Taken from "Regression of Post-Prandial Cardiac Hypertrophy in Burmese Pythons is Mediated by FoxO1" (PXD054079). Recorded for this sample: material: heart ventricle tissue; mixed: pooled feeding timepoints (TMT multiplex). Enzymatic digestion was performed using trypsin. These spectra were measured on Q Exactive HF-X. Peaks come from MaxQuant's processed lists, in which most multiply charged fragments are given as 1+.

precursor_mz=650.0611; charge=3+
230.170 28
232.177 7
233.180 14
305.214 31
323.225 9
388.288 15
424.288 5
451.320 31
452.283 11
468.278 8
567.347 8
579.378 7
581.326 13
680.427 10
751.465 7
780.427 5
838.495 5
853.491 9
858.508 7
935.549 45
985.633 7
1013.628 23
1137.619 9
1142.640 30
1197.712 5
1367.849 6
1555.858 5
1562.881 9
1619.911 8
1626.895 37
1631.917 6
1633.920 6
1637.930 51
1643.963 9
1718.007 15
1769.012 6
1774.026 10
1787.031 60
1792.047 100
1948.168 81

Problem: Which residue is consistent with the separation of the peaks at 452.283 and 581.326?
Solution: The gap equals 129.043 and corresponds to glutamate (E), which has a residue mass of 129.043.

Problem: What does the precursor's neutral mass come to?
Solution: From (m/z − 1.00728) × 3 we get 1947.161 Da.

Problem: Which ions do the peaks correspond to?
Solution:
451.320 → y1 +K(tmtpro)
579.378 → y2 +Q
680.427 → y3 +T
751.465 → y4 +A
838.495 → y5 +S
935.549 → y6 +P
468.278 → y6^2+
1367.849 → y7 +K(tmtpro)
452.283 → b1 +(tmtpro)-F
581.326 → b2 +E
1013.628 → b3 +K(tmtpro)
1197.712 → b5 +PS
424.288 → a1
985.633 → a3
1948.168 → prec
305.214 → intact tag

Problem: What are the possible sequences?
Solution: (tmtpro)-FEK(tmtpro)PSATQK(tmtpro)
Estimated confidence: 99%

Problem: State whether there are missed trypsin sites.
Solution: It has none.

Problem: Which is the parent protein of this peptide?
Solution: Torsin-1A-interacting protein 1 (TOR1AIP1, A0A9F5IMI0), residues 285 to 293.